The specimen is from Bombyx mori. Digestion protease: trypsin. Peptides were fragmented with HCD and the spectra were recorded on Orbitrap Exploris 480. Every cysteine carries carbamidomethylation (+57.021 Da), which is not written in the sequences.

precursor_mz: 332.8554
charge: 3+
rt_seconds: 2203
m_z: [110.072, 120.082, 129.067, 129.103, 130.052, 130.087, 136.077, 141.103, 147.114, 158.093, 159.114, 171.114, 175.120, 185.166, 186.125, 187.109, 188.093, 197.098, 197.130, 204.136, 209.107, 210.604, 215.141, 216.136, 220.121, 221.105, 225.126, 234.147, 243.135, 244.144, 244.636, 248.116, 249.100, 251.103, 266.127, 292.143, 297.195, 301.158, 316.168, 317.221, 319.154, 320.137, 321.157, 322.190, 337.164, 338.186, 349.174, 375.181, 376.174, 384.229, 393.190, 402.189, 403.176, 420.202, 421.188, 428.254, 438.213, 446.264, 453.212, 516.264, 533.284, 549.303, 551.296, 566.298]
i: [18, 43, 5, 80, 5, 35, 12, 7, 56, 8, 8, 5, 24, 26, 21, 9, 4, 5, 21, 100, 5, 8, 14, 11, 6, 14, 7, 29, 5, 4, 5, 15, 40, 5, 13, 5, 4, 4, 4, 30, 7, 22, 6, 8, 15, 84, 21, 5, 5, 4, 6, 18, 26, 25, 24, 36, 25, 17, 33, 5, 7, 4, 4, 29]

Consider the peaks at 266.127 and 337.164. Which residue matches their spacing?
gap=71.037; residue=alanine (A); residue mass=71.037

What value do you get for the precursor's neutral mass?
995.544 Da = 3 × (m/z − 1.00728).

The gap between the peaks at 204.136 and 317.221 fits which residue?
The step is 113.085; leucine or isoleucine (L/I) has residue mass 113.084 and matches it.

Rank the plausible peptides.
QHATIEIGK [confident, 99%]

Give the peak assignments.
m/z 204.14: y2
m/z 129.10: y1-H2O
m/z 147.11: y1
m/z 249.10: b2-NH3
m/z 428.25: y4-H2O
m/z 130.09: y1-NH3
m/z 317.22: y3
m/z 438.21: b4
m/z 420.20: b4-H2O
m/z 421.19: b4-NH3
m/z 320.14: b3-NH3
m/z 186.13: y2-H2O
m/z 197.13: internal TI-H2O
m/z 110.07: imm(H)
m/z 446.26: y4
m/z 337.16: b3
m/z 248.12: b2-H2O
m/z 215.14: internal TI
m/z 266.13: b2
m/z 187.11: y2-NH3
m/z 322.19: y6-NH3++
m/z 159.11: y3++
m/z 210.60: b4-H2O++
m/z 533.28: b5-H2O
m/z 225.13: internal IE-H2O
m/z 319.15: b3-H2O
m/z 209.11: internal HA
m/z 243.14: internal IE
m/z 171.11: internal IG
m/z 551.30: b5